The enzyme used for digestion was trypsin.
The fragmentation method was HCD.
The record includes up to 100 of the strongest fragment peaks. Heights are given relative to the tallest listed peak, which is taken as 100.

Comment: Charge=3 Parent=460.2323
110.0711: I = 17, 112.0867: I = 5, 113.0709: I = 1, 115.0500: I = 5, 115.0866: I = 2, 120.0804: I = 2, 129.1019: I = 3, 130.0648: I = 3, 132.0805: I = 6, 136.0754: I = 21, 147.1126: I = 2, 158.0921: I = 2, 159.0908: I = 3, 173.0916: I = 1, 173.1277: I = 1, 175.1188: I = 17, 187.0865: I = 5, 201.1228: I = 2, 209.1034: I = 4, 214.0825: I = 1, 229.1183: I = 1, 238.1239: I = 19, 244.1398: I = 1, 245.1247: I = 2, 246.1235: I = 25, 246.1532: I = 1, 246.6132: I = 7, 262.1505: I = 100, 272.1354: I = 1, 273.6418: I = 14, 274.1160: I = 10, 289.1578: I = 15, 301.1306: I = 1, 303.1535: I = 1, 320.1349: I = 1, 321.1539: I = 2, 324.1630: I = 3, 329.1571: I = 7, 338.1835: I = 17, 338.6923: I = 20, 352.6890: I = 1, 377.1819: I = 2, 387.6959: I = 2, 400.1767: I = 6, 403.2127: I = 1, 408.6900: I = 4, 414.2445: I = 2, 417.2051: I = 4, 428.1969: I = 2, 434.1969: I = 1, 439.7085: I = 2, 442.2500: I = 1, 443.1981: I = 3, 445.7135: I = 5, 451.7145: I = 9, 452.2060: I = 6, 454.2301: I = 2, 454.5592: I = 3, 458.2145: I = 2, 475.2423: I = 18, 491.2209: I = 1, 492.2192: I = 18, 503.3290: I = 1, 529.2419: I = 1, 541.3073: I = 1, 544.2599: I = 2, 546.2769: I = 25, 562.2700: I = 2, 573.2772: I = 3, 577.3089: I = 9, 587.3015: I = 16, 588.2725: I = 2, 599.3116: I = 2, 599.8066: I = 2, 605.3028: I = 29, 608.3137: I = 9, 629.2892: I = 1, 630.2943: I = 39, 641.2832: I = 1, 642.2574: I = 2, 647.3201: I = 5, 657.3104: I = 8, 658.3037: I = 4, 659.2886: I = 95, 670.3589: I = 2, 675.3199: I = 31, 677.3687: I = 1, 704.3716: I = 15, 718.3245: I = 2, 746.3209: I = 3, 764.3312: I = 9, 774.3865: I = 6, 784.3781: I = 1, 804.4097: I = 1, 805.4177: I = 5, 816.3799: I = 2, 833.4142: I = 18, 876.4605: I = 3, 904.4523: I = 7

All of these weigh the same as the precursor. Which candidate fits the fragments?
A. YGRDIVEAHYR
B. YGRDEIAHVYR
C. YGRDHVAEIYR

A, sequence YGRDIVEAHYR. Matching b and y ions: 18 for A, 5 for B and 6 for C.

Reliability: 0.99
Fragment matches: 175.1188: y1, 338.1835: y2, 475.2423: y3, 238.1239: y3++, 546.2769: y4, 273.6418: y4++, 675.3199: y5, 774.3865: y6, 387.6959: y6++, 608.3137: y10++, 492.2192: b4, 246.6132: b4++, 605.3028: b5, 303.1535: b5++, 704.3716: b6, 352.6890: b6++, 833.4142: b7, 904.4523: b8, 158.0921: y1-NH3, 321.1539: y2-NH3, 458.2145: y3-NH3, 657.3104: y5-H2O, 329.1571: y5-H2O++, 599.3116: y10-H2O++, 599.8066: y10-NH3++, 588.2725: b5-NH3, 816.3799: b7-NH3, 577.3089: a5, 805.4177: a7, 876.4605: a8, 454.2301: prec-H2O+++, 454.5592: prec-NH3+++, 201.1228: int. DI-CO, 209.1034: int. AH, 229.1183: int. DI, 244.1398: int. RD-CO, 272.1354: int. RD, 301.1306: int. HY, 110.0711: imm H, 112.0867: imm R-NH3, 136.0754: imm Y